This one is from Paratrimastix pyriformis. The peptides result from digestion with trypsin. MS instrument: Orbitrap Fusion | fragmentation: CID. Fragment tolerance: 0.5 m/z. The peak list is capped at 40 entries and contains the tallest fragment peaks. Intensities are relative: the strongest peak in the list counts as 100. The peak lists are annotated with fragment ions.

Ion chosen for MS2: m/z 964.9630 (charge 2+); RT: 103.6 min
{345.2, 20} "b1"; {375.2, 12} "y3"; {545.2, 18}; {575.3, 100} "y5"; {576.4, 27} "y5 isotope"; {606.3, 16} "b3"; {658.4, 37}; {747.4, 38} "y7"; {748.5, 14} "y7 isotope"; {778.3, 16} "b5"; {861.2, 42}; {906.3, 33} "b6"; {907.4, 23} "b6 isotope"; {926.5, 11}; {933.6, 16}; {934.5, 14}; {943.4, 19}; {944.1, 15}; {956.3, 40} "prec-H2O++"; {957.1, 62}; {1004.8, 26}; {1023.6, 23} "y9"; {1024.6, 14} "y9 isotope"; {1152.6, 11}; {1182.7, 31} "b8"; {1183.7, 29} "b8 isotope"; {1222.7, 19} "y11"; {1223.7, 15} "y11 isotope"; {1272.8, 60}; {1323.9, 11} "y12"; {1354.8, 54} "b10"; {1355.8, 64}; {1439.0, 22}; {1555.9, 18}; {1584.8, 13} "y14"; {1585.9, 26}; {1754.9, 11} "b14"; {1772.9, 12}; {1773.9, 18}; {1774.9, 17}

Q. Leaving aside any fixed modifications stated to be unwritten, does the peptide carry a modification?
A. Yes, list a TMT 6/10/11-plex tag on the N-terminus.

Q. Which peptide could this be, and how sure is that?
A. (tmt)-DFNTAQFEGDAESLR, 0.99